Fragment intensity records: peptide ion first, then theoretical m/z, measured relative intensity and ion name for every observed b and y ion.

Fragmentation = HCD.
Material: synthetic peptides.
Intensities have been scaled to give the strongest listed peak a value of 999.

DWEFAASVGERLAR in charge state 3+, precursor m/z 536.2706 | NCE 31
175.119 50 y1
302.114 250 b2
351.206 10 y6++
400.741 20 y7++
431.156 80 b3
444.257 60 y8++
479.775 190 y9++
515.294 380 y10++
588.828 839 y11++
653.349 999 y12++
681.328 50 b12++

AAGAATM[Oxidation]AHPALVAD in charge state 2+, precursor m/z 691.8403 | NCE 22
134.045 40 y1
143.081 60 b2
200.103 100 b3
205.082 270 y2
271.140 230 b4
304.150 150 y3
342.177 200 b5
417.234 30 y4
443.225 140 b6
483.727 30 b11++
540.269 370 b12++
556.774 20 y11++
585.324 100 y6
589.803 999 b13++
620.803 140 y13++
625.322 619 b14++
656.322 40 y14++
661.297 40 b8
722.383 50 y7
793.420 70 y8
798.356 90 b9
895.409 100 b10
940.456 90 y9
966.446 40 b11
1041.503 220 y10
1079.530 190 b12
1112.541 200 y11
1178.599 160 b13
1183.578 20 y12
1240.599 40 y13

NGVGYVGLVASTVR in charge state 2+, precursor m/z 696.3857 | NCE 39
136.074 340 imm Y
172.072 919 b2
175.119 300 y1
271.140 490 b3
274.187 60 y2
328.162 110 b4
375.235 40 y3
462.267 160 y4
491.225 20 b5
533.304 240 y5
561.319 20 y11++
632.373 260 y6
745.457 120 y7
802.478 999 y8
901.547 529 y9
1064.610 150 y10
1121.631 839 y11
1220.700 30 y12

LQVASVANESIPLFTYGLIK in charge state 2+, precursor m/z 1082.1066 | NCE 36
147.113 60 y1
242.150 999 b2
260.197 110 y2
341.218 290 b3
373.281 40 y3
412.255 60 b4
430.302 210 y4
499.287 50 b5
593.366 180 y5
598.356 20 b6
694.413 180 y6
841.482 110 y7
954.566 20 y8
1051.619 529 y9
1164.703 40 y10
1251.735 50 y11
1380.777 30 y12
1494.820 20 y13
1565.857 30 y14
1751.958 10 y16

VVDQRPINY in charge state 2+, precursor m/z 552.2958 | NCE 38
182.081 120 y1
199.144 200 b2
296.124 100 y2
299.669 10 b5++
314.171 30 b3
506.261 120 y4
598.331 90 b5
662.362 110 y5
695.383 20 b6
790.421 959 y6
808.468 70 b7
905.448 999 y7
922.510 70 b8
1004.516 220 y8

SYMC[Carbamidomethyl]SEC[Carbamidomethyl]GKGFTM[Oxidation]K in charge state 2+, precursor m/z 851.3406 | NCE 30
147.113 170 y1
251.103 999 b2
294.148 240 y2
382.143 300 b3
395.196 200 y3
542.174 70 b4
542.264 70 y4
580.757 60 y10++
599.286 290 y5
660.773 390 y11++
726.293 569 y12++
727.381 50 y6
758.248 40 b6
784.402 220 y7
807.825 90 y13++
944.433 300 y8
1073.475 210 y9
1160.507 410 y10
1307.485 80 b11
1320.538 400 y11
1408.533 70 b12
1451.579 170 y12

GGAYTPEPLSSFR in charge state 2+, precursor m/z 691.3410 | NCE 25
186.087 40 b3
349.151 40 b4
409.219 20 y3
450.198 210 b5
466.745 130 y8++
496.251 20 y4
517.269 100 y9++
676.294 10 b7
706.388 150 y6
835.431 30 y7
932.484 999 y8
1033.531 200 y9
1196.595 20 y10

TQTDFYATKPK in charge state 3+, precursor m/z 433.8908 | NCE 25
147.113 30 y1
230.114 460 b2
237.158 50 y4++
244.166 360 y2
272.676 130 y5++
331.161 30 b3
354.208 100 y6++
372.261 110 y3
427.742 230 y7++
446.188 140 b4
473.308 509 y4
485.256 110 y8++
535.779 909 y9++
544.345 999 y5
593.257 250 b5
599.809 80 y10++
707.409 270 y6
756.320 40 b6
854.477 110 y7
969.504 20 y8

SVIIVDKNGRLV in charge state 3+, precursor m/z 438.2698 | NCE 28
118.086 30 y1
187.108 310 b2
300.192 50 b3
343.719 70 y6++
401.233 170 y7++
444.293 60 y4
450.767 609 y8++
507.309 659 y9++
558.336 250 y5
563.851 999 y10++
613.385 40 y11++
686.431 190 y6
801.458 460 y7
900.526 470 y8
1013.610 40 y9

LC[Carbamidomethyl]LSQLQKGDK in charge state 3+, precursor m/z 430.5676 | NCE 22
147.113 20 y1
274.122 210 b2
319.161 20 y3
387.206 30 b3
408.732 30 y7++
447.256 20 y4
452.248 200 y8++
508.790 999 y9++
572.295 20 b10++
575.315 20 y5
588.806 799 y10++
602.297 20 b5
688.399 30 y6
816.457 20 y7
903.489 40 y8

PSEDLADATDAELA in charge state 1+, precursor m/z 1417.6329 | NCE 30
185.092 90 b2
314.135 230 b3
429.162 999 b4
542.246 410 b5
613.283 549 b6
728.310 829 b7
799.347 340 b8
900.395 160 b9
1015.421 380 b10
1086.459 160 b11
1215.501 210 b12
1328.585 120 b13

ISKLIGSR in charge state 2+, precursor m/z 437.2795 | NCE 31
175.119 180 y1
201.123 110 b2
262.151 10 y2
319.172 290 y3
329.218 110 b3
337.221 260 y6++
380.737 290 y7++
432.257 719 y4
442.302 140 b4
545.341 999 y5
555.386 10 b5
673.436 320 y6
760.468 490 y7